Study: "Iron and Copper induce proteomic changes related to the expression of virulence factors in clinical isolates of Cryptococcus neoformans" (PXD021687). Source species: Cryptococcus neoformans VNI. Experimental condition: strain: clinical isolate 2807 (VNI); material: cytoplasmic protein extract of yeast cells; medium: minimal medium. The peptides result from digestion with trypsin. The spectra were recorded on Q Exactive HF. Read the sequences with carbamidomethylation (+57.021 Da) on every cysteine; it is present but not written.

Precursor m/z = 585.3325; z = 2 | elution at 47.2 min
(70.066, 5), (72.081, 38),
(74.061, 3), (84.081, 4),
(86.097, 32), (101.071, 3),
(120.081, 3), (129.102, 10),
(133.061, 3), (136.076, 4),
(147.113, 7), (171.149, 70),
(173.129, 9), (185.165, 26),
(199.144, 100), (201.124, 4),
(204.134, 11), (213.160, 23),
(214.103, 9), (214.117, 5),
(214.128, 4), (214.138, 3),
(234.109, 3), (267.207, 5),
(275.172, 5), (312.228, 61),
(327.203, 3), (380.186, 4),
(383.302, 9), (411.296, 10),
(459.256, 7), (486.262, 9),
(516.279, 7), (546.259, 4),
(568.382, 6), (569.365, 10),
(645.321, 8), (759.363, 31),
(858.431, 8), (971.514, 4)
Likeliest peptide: VVLVNEGPSAGK 0.99
Elemental formula: C51H88N14O17; Theoretical neutral mass: 1168.6452 Da; Bonds covered: 9 of 11; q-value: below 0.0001; Protein: Large subunit ribosomal protein L14e (CNAG_04799, J9VSL1); Residues: 15-26; Protein's organism: Cryptococcus neoformans; Neutral mass: 1168.650 Da
Annotation: 147.113 = y1, 204.134 = y2, 275.172 = y3, 459.256 = y5, 516.279 = y6, 645.321 = y7, 759.363 = y8, 380.186 = y8^2, 858.431 = y9, 971.514 = y10, 486.262 = y10^2, 199.144 = b2, 312.228 = b3, 411.296 = b4, 129.102 = y1-H2O, 171.149 = a2, 383.302 = a4, 185.165 = internal VL-CO, 213.160 = internal VL, 214.117 = internal VN, 327.203 = internal LVN, 70.066 = immonium P, 72.081 = immonium V, 84.081 = immonium K-NH3, 86.097 = immonium L/I